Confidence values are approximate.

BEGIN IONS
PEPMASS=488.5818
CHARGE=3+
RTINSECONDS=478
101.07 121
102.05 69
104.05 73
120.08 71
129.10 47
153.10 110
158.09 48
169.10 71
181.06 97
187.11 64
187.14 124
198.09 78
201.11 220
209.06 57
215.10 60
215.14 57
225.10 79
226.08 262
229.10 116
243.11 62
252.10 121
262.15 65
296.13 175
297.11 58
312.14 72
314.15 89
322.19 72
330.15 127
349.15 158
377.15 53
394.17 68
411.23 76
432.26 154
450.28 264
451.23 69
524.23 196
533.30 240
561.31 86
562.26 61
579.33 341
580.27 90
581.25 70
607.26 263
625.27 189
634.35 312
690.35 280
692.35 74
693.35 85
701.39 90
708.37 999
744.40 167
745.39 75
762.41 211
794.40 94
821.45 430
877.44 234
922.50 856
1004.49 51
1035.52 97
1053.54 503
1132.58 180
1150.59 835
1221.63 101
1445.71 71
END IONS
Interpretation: QNAPMTLEEFRK
Confidence: 99%
Modifications: none; Mass error: -0.2 ppm; Matched intensity: 68%; Bond coverage: 8 of 11; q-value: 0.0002
Annotation:
m/z 101.07: a1
m/z 102.05: imm. E
m/z 104.05: imm. M
m/z 120.08: imm. F
m/z 129.10: y1-H2O
m/z 169.10: internal-AP
m/z 187.14: internal-TL-CO
m/z 201.11: internal-PM-CO
m/z 215.14: internal-TL
m/z 225.10: b2-H2O
m/z 226.08: b2-NH3
m/z 229.10: internal-PM
m/z 243.11: b2
m/z 296.13: b3-H2O
m/z 297.11: b3-NH3
m/z 312.14: internal-PMT-H2O
m/z 314.15: b3
m/z 330.15: internal-PMT
m/z 394.17: b4-NH3
m/z 450.28: y3
m/z 524.23: b5-H2O
m/z 561.31: y4-H2O
m/z 579.33: y4
m/z 625.27: b6-H2O
m/z 690.35: y5-H2O
m/z 708.37: y5
m/z 821.45: y6
m/z 922.50: y7
m/z 1035.52: y8-H2O
m/z 1053.54: y8
m/z 1132.58: y9-H2O
m/z 1150.59: y9
m/z 1221.63: y10

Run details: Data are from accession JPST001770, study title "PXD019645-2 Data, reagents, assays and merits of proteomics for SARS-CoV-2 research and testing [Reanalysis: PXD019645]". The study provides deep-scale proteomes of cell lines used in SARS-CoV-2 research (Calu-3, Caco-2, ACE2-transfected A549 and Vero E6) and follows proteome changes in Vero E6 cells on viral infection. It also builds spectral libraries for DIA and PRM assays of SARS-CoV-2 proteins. Protease used: trypsin. The peptides were measured on Orbitrap Fusion Lumos.